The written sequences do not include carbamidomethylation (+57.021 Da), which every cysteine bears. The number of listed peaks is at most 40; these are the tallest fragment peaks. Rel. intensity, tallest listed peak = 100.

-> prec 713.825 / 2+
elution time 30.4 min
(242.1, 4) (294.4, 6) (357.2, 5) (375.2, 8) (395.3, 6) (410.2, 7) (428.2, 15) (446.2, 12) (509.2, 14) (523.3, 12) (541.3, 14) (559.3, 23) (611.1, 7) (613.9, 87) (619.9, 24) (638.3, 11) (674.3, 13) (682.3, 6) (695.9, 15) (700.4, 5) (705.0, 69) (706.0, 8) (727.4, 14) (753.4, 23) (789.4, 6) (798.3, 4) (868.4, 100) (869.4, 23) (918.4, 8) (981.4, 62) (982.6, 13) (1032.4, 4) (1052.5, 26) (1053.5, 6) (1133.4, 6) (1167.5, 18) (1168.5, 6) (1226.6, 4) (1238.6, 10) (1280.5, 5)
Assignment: STADALDDENTFK (near certain, 99%)
Chemical formula: C59H91N15O26
Calculated mass: 1425.6260 Da
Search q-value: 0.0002
Neutral mass: 1425.635 Da
Residues whose order the peaks leave open: S1-T2
Ion assignments:
mz,ion
294.4,y2
395.3,y3
509.2,y4
638.3,y5
753.4,y6
868.4,y7
981.4,y8
1052.5,y9
1167.5,y10
1238.6,y11
619.9,y11²⁺
375.2,b4
446.2,b5
559.3,b6
674.3,b7
789.4,b8
918.4,b9
1032.4,b10
1133.4,b11
1280.5,b12
242.1,b3-H2O
357.2,b4-H2O
428.2,b5-H2O
541.3,b6-H2O
705.0,precursor-H2O²⁺
869.4,y7 M+1
982.6,y8 M+1
1053.5,y9 M+1
1168.5,y10 M+1

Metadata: Sample conditions: run type: standard; material: synthetic tryptic peptide pool. Instrument: Orbitrap Fusion ETD, CID. The fragment scans are low resolution (about ±0.5 m/z). Origin: chemical peptide synthesis.